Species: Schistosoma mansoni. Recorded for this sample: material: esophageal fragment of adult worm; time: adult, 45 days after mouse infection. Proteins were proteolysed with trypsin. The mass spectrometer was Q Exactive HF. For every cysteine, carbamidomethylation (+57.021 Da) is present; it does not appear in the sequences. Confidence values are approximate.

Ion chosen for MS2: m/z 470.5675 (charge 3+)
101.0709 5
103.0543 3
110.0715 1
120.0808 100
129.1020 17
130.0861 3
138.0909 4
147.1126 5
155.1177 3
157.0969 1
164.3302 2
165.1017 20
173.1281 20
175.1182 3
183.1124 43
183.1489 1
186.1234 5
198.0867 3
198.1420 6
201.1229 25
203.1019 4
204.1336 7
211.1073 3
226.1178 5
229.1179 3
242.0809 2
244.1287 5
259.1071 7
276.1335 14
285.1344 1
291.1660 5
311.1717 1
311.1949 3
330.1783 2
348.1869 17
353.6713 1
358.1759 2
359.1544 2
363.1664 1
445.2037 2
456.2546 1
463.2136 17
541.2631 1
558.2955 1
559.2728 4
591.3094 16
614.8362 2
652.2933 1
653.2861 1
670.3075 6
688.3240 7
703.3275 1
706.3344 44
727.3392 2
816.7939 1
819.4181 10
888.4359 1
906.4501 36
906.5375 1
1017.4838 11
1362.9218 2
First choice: EVFQSIDKDGSGK
Reliability: 0.99
Chemical formula: C60H96N16O23
Theoretical neutral mass: 1408.6834 Da
Precursor mass error: -1.9 ppm
Share of listed intensity explained: 70%
Bond coverage: 10 of 12
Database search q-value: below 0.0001
Protein match: 16 kDa calcium-binding protein (Q07167)
Precursor neutral mass: 1408.681 Da
Order not fixed by the main ion series: E1-V2, F3-Q4
Explained peaks: 120.08: imm. F, 706.33: y7, 906.45: y9, 201.12: a2, 129.10: y1-18, 348.19: y4, 463.21: y5, 591.31: y6, 276.13: internal-FQ, 1017.48: y10-17, 819.42: y8, 688.32: y7-18, 204.13: y2, 147.11: y1, 186.12: y2-18, 244.13: internal-DK, 291.17: y3, 101.07: imm. Q, 211.11: b2-18, 130.09: y1-17, 229.12: b2, 358.18: b3-18, 445.20: y5-18, 330.18: y4-18, 359.15: internal-DKD, 888.44: y9-18, 363.17: internal-FQS, 353.67: y7^2